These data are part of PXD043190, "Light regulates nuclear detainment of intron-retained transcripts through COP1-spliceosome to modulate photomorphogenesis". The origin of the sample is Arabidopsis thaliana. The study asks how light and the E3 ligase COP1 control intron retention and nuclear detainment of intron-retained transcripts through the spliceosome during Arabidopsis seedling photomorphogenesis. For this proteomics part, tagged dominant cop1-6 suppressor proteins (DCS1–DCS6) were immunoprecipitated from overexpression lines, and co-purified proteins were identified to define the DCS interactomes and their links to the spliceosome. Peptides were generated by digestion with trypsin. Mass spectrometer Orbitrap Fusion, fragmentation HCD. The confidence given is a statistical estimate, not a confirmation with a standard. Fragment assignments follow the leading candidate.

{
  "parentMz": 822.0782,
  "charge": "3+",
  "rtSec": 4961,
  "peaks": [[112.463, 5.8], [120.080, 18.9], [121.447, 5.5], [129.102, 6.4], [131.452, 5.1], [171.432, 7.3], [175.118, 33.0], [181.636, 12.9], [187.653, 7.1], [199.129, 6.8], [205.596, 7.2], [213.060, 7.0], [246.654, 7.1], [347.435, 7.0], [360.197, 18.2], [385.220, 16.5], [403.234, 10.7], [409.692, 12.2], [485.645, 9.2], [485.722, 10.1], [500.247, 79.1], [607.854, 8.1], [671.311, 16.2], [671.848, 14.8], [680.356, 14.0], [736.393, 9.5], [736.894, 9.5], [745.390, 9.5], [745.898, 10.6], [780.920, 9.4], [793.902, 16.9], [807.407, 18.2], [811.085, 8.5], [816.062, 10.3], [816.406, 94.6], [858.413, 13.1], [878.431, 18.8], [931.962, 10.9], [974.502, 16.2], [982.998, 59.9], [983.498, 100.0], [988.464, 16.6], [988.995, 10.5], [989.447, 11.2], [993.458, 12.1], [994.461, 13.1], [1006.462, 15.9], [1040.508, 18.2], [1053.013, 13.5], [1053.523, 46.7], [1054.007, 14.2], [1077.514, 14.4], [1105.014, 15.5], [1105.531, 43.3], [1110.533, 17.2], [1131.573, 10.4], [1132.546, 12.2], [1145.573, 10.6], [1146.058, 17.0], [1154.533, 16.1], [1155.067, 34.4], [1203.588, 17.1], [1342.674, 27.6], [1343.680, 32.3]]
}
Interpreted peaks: 175.118 = y1 +R, 360.197 = y3 +NA, 878.431 = y7, 993.458 = y8 +D, 680.356 = y11^2 +PLR, 982.998 = y17^2, 1040.508 = y18^2 +D, 1105.014 = y19^2 +E, 385.220 = b3 +RVE, 500.247 = b4 +D, 671.311 = b6 +GN, 409.692 = b7^2 +F, 1006.462 = b9 +ST, 1105.531 = b10 +V, 736.393 = b13^2 +PLR, 793.902 = b14^2 +D, 858.413 = b15^2 +E, 931.962 = b16^2 +F, 1053.013 = b18^2 +LE, 1145.573 = b20^2 +NA, 1131.573 = y9-H2O, 1132.546 = y9-NH3, 1342.674 = y11-NH3, 671.848 = y11-NH3^2, 1146.058 = y20-NH3^2, 120.080 = b2-NH3^2, 988.464 = b9-H2O, 989.447 = b9-NH3, 816.062 = parent-H2O^3, 816.406 = parent-NH3^3, 736.894 = b13^2 M+1, 983.498 = y17^2 M+1, 994.461 = y8 M+1, 1343.680 = y11-NH3 M+1
Ranked matches:
1) RVEDGNFSTVPLRDEFLENAR: 99%
Mods: none; Elemental formula: C106H166N32O36; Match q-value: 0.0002; Source protein: Eukaryotic translation initiation factor 3 subunit E (TIF3E1, Q9C5Z3); Location: 326-346; Species: Arabidopsis thaliana; Observed mass: 2463.213 Da